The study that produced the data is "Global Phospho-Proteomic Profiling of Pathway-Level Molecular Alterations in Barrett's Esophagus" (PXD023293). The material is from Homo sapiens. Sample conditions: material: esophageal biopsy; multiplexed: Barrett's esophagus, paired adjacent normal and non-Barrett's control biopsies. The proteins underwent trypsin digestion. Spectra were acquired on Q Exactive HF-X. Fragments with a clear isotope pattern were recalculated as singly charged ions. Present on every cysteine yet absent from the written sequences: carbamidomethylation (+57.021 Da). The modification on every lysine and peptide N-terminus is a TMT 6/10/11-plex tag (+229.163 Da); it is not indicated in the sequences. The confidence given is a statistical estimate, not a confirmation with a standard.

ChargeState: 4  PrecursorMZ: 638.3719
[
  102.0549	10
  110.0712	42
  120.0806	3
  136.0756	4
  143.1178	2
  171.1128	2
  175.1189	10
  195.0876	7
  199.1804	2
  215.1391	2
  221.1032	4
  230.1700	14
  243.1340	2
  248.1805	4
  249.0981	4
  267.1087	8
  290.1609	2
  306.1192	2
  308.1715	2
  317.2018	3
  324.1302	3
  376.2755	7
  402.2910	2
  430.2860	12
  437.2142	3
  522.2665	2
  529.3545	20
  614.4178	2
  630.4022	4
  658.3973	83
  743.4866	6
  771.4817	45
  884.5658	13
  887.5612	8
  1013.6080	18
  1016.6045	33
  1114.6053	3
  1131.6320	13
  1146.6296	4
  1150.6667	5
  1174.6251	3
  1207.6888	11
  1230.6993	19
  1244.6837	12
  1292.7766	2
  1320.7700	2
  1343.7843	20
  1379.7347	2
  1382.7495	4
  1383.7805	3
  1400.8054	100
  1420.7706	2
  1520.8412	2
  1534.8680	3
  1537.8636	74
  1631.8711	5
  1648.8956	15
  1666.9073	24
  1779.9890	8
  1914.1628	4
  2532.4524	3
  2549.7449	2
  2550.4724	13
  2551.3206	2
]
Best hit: SLVEIIEHGLVDEQQKVR (99%)
Formula: C107[13C]8H194N28[15N]2O34; Explained intensity: 91%; From protein: Splicing factor 3B subunit 1 (SF3B1, O75533); Protein's organism: Homo sapiens; Residues whose order the peaks leave open: Q14-V17
Fragment ions:
[
  102.0549	10 <imm(E)>
  110.0712	42 <imm(H)>
  120.0806	3 <unknown>
  136.0756	4 <unknown>
  143.1178	2 <GL-CO internal>
  171.1128	2 <GL internal>
  175.1189	10 <y1>
  195.0876	7 <HG internal>
  199.1804	2 <unknown>
  215.1391	2 <EI-CO internal>
  221.1032	4 <unknown>
  230.1700	14 <intact tag>
  243.1340	2 <EI internal>
  248.1805	4 <unknown>
  249.0981	4 <EH-H2O internal>
  267.1087	8 <EH internal>
  290.1609	2 <unknown>
  306.1192	2 <EHG-H2O internal>
  308.1715	2 <HGL internal>
  317.2018	3 <b1>
  324.1302	3 <EHG internal>
  376.2755	7 <unknown>
  402.2910	2 <a2>
  430.2860	12 <b2>
  437.2142	3 <IEHG internal>
  522.2665	2 <unknown>
  529.3545	20 <b3>
  614.4178	2 <y3-NH3>
  630.4022	4 <a4>
  658.3973	83 <b4>
  743.4866	6 <a5>
  771.4817	45 <b5>
  884.5658	13 <b6>
  887.5612	8 <y5>
  1013.6080	18 <b7>
  1016.6045	33 <y6>
  1114.6053	3 <y7-NH3>
  1131.6320	13 <y7>
  1146.6296	4 <unknown>
  1150.6667	5 <b8>
  1174.6251	3 <unknown>
  1207.6888	11 <b9>
  1230.6993	19 <y8>
  1244.6837	12 <unknown>
  1292.7766	2 <a10>
  1320.7700	2 <b10>
  1343.7843	20 <y9>
  1379.7347	2 <unknown>
  1382.7495	4 <unknown>
  1383.7805	3 <y10-NH3>
  1400.8054	100 <y10>
  1420.7706	2 <unknown>
  1520.8412	2 <y11-NH3>
  1534.8680	3 <b12>
  1537.8636	74 <y11>
  1631.8711	5 <unknown>
  1648.8956	15 <y12-H2O>
  1666.9073	24 <y12>
  1779.9890	8 <y13>
  1914.1628	4 <unknown>
  2532.4524	3 <unknown>
  2549.7449	2 <unknown>
  2550.4724	13 <p>
  2551.3206	2 <unknown>
]